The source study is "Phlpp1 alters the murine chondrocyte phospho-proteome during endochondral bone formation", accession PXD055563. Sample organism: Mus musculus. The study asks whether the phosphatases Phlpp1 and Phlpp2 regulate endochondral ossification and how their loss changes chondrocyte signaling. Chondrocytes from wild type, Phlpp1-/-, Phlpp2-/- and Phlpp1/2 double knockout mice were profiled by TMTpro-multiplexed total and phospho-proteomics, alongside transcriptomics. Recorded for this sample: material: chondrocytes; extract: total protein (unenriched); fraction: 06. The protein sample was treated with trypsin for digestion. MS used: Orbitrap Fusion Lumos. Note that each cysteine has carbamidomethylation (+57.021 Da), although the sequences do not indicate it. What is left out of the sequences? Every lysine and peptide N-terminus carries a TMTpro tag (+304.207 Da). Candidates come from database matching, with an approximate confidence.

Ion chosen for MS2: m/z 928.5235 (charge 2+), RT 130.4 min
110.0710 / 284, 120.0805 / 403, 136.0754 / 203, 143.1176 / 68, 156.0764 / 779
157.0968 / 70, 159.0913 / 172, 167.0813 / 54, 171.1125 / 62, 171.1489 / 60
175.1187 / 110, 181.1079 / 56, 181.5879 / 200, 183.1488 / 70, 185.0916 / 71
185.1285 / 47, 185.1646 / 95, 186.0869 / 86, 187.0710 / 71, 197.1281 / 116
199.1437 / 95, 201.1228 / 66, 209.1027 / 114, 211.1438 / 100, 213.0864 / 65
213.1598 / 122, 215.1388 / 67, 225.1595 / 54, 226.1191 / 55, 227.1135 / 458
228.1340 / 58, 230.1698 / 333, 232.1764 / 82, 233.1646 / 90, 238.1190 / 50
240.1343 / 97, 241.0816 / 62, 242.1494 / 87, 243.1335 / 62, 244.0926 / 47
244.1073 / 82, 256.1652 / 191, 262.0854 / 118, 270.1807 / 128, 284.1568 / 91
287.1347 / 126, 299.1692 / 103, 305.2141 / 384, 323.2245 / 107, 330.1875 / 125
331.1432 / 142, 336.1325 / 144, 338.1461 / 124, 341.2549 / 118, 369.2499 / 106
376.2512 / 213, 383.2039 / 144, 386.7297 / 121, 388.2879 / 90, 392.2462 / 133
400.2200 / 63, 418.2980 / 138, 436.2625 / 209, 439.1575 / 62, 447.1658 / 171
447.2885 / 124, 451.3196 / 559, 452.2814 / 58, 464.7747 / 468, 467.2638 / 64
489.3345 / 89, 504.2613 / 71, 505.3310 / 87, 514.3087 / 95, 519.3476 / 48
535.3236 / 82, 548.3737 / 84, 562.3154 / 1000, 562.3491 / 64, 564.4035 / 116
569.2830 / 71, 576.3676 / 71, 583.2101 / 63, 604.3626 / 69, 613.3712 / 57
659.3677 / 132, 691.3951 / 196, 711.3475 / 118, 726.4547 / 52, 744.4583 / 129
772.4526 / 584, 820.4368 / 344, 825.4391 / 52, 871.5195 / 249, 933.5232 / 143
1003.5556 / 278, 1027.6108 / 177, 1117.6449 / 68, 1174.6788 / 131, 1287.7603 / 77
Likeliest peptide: AADPLVGVFLWGVAH [0.99]
Chemical formula: C83[13C]7H135N19[15N]2O21; Theoretical neutral mass: 1855.0317 Da; Precursor error: +0.4 ppm; Explained intensity: 42%; Protein: Phosphatidylinositol 5-phosphate 4-kinase type-2 gamma (Pip4k2c, Q91XU3); Protein's organism: Mus musculus; Precursor neutral mass: 1855.032 Da; Residues the ladder does not order: G7-V8, G12-V13
Ions assigned:
110.0710 immonium H
120.0805 immonium F
156.0764 y1
159.0913 immonium W
209.1027 y2-18
227.1135 y2
228.1340 int GVA
256.1652 int VGV
270.1807 int LVG
305.2141 tag ion
369.2499 int LVGV
376.2512 b1
383.2039 y4
447.2885 b2
504.2613 int FLWG
562.3154 b3
569.2830 y5
613.3712 int PLVGVF
659.3677 b4
744.4583 a5
772.4526 b5
871.5195 b6
1027.6108 b8
1174.6788 b9
1287.7603 b10